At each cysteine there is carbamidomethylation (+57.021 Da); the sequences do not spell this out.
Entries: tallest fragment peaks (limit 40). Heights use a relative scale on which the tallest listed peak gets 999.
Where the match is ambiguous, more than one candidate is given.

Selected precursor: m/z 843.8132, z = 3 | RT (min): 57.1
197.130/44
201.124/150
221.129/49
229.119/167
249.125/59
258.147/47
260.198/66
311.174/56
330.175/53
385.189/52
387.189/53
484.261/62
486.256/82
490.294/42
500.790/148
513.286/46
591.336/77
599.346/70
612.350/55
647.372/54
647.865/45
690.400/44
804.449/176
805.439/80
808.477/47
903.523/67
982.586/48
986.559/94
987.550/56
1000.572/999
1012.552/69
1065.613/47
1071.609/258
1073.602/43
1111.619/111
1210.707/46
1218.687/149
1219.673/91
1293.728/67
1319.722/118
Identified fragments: int(PV) = 197.130, a2 = 201.124, int(TF-CO) = 221.129, b2 = 229.119, int(TF) = 249.125, int(TGV) = 258.147, y2 = 260.198, int(PVN) = 311.174, int(PGMV) = 385.189, b4 = 387.189, int(PGMVV) = 484.261, b5 = 486.256, y4 = 490.294, y9²⁺ = 500.790, y5 = 591.336, b6 = 599.346, b13-H2O²⁺ = 647.372, b13-NH3²⁺ = 647.865, y6 = 690.400, y7 = 804.449, b16-NH3²⁺ = 805.439, y8 = 903.523, y9 = 1000.572, b10 = 1012.552, y10 = 1071.609, b11 = 1111.619, b12 = 1210.707, y11 = 1218.687, b13-H2O = 1293.728, y12 = 1319.722
Suggested sequence: VETGVLKPGMVVTFAPVNVTTEVK(me) (more likely than not, 65%) or VETGVLKPGMVVTFAPVNVTTE(me)VK (less likely, 15%)
The peaks do not settle the modification site.

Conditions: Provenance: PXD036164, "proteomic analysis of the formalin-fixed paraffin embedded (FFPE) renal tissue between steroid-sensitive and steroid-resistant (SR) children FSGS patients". Sample origin: Homo sapiens. Conditions of this sample: material: kidney biopsy, formalin-fixed paraffin-embedded; clinical group: focal segmental glomerulosclerosis (children). The protein sample was treated with trypsin for digestion. Data were collected with HCD fragmentation on Q Exactive HF.